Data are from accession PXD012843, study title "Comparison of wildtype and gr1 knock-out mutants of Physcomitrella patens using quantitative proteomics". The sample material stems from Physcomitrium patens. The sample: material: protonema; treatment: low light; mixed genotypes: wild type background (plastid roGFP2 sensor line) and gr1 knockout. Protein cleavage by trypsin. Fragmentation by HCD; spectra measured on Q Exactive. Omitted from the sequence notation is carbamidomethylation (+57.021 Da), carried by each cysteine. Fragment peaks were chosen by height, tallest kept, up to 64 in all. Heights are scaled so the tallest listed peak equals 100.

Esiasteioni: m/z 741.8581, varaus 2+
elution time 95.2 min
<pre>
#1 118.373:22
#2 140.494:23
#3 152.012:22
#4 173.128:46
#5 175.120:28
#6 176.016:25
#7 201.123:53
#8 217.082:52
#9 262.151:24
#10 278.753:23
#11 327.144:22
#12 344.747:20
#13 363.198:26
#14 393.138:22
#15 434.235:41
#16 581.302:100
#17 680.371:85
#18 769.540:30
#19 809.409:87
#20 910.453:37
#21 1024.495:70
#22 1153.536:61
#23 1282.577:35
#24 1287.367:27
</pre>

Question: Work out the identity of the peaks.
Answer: 173.128 a2 | 175.120 y1 | 201.123 b2 | 217.082 internal SE | 262.151 y2 | 363.198 y3 | 434.235 y4 | 581.302 y5 | 680.371 y6 | 809.409 y7 | 910.453 y8 | 1024.495 y9 | 1153.536 y10 | 1282.577 y11

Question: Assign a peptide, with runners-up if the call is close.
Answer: ISEENTEVFATSR
Conf.: near certain, 99%

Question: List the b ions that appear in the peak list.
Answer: b2.

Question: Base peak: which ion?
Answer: m/z 581.302 is labelled y5, which refers to the last 5 residues (FATSR), charge 1+.

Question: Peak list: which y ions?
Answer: y1, y2, y3, y4, y5, y6, y7, y8, y9, y10 and y11.

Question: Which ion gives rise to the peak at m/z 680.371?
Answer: The ion y6 gives the peak at m/z 680.371; it corresponds to the last 6 residues (VFATSR), charge 1+.